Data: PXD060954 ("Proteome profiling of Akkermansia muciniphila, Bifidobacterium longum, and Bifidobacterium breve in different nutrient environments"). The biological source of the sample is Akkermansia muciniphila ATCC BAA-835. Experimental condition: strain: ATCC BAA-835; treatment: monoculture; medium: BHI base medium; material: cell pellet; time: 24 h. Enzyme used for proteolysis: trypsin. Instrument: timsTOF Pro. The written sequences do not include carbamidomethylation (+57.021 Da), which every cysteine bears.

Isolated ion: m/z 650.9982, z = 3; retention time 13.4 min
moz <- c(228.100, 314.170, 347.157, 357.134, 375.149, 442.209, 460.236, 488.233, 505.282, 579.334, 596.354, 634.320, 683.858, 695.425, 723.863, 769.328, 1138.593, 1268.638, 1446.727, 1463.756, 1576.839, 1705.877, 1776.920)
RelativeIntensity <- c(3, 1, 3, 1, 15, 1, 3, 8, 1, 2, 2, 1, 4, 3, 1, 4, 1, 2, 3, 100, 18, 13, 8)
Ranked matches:
#1 SSAEIPVEEAQDVPARPR	confident, 99%
Matched intensity: 96%
Bonds covered: 10 of 17
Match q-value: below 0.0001
Protein match: Transcription termination factor Rho (rho, B2UQ10)
Precursor neutral mass: 1949.973 Da
Stretches of unproven order: A10-D12, P14-R18
Fragment matches:
1463.76  y13
1576.84  y14
375.15  b4
1705.88  y15
1776.92  y16
488.23  b5
683.86  y12 2+
347.16  a4
228.10  b3-H2O
695.43  y6
460.24  a5
1446.73  y13-NH3
579.33  y5-NH3
596.35  y5
505.28  y9 2+
634.32  y11 2+
1138.59  y10
314.17  internal AEI
723.86  y13-NH3 2+